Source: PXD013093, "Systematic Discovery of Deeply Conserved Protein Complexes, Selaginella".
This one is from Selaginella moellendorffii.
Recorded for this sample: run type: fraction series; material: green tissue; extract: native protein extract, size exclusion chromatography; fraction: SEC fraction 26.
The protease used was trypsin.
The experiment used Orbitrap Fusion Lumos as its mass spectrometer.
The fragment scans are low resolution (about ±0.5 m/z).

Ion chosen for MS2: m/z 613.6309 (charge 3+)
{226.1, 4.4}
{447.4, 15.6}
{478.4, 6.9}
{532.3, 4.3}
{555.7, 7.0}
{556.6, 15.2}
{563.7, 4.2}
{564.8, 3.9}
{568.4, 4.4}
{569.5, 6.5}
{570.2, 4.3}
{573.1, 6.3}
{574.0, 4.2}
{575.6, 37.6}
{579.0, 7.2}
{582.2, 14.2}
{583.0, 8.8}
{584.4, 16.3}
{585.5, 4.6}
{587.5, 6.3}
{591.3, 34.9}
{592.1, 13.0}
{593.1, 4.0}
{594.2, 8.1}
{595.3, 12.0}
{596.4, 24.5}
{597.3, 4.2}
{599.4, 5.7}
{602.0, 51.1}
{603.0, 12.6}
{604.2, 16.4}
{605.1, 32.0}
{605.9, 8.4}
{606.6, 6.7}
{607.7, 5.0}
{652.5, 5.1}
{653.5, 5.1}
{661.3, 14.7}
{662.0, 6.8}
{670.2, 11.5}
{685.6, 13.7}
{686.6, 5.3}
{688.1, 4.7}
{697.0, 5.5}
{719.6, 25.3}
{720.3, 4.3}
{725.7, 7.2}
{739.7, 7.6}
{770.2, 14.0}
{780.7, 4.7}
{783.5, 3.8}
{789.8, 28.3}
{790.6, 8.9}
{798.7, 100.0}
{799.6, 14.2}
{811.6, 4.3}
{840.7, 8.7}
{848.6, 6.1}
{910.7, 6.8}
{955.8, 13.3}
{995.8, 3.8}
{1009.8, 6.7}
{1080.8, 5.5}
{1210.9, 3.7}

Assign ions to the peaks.
447.4 = y5+ | 584.4 = y6+ | 685.6 = y7+ | 848.6 = y8+ | 995.8 = y9+ | 670.2 = y12++ | 719.6 = y13++ | 770.2 = y14++ | 798.7 = y15++ | 575.6 = y16+++ | 697.0 = b12++ | 725.7 = b13++ | 789.8 = y15-H2O++ | 585.5 = y6+ iso1 | 686.6 = y7+ iso1

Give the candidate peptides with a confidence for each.
DKGTVQTNFYTHGTGGR
Confidence: 0.99
Other possibilities: n/a

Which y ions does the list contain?
y5, y6, y7, y8, y9, y12, y13, y14, y15 and y16.

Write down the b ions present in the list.
b12 and b13.

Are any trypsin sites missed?
1 (after K2).

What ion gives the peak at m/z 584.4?
mz=584.4; ion=y6+; description=the last 6 residues (HGTGGR), charge 1+